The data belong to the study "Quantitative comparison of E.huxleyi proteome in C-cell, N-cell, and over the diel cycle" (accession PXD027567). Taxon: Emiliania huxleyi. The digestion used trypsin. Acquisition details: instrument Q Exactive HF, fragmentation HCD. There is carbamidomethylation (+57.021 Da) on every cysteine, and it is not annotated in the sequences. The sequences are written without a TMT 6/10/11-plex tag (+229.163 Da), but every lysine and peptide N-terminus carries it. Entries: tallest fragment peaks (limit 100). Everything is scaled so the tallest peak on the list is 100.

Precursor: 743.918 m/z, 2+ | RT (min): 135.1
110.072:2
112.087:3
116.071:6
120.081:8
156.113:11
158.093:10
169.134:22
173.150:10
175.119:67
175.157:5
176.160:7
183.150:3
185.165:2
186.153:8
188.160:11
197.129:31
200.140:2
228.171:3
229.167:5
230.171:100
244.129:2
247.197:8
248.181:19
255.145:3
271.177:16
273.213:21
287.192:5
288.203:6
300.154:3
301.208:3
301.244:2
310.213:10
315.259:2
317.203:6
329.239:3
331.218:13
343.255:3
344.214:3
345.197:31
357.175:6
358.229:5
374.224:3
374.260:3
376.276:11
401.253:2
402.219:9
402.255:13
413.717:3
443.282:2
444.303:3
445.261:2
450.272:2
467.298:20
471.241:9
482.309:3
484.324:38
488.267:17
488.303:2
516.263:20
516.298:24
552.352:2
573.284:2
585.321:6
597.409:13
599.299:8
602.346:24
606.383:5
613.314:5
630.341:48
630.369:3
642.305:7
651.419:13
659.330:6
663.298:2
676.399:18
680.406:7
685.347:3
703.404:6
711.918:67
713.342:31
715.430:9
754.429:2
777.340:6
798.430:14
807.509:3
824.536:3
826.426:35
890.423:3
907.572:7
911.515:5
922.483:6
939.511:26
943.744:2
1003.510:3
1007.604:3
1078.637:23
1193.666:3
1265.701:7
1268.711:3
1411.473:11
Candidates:
  DGNM[Oxidation]NLIPVIR	near certain
Formula: C61[13C]4H112N17[15N]O19S
Theoretical neutral mass: 1485.8176 Da
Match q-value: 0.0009
Residues the ladder does not order: P8-V9
Ion assignments: 230.171: tag ion; 711.918: precursor-CH4SO++; 175.119: y1; 484.324: y4; 826.426: b6-CH4SO; 345.197: b1; 713.342: b5-CH4SO; 939.511: b7-CH4SO; 1078.637: y10-CH4SO; 467.298: y4-NH3; 516.263: b3; 488.267: a3; 271.177: y2-NH3; 597.409: y5; 310.213: internal IPV; 158.093: y1-NH3; 402.219: b2; 599.299: b4-CH4SO; 907.572: y8-CH4SO; 777.340: b5; 288.203: y2; 317.203: a1; 824.536: y7; 1003.510: b7; 374.224: a2; 112.087: immonium R-NH3; 890.423: b6; 807.509: y7-NH3; 663.298: b4